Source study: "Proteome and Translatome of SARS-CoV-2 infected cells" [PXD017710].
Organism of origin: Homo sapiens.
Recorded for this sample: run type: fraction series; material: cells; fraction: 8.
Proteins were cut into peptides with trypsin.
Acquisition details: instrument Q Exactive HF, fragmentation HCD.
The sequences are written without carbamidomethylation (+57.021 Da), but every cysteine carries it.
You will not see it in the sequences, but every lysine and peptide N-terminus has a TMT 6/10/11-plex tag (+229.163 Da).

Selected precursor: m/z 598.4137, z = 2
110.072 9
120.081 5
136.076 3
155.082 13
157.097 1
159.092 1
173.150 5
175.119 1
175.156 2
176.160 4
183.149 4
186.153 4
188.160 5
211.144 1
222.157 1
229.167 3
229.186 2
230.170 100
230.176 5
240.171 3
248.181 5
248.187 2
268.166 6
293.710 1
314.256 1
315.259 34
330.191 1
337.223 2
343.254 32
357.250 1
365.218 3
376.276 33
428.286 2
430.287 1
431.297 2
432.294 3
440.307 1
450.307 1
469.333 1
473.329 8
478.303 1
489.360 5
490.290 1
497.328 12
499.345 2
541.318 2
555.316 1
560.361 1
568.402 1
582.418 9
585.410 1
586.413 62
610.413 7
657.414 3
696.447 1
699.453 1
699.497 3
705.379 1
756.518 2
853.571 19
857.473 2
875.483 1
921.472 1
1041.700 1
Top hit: LPGIPIK, confident
Mods: only the fixed ones | Formula: C52[13C]8H104N10[15N]2O12 | Calculated monoisotopic mass: 1194.8106 Da | Precursor mass error: +1.9 ppm | Share of listed intensity explained: 77% | Observed mass: 1194.813 Da
Marked peaks: 230.170: whole tag; 586.413: y3; 315.259: a1; 376.276: y1; 343.254: b1; 853.571: y6; 155.082: int(PG); 497.328: b3; 582.418: a4; 610.413: b4; 268.166: int(PGI); 489.360: y2; 183.149: int(IP-CO); 699.497: y4; 365.218: int(PGIP); 756.518: y5; 211.144: int(IP); 440.307: b2; 568.402: y3-H2O; 478.303: int(PGIPI); 469.333: a3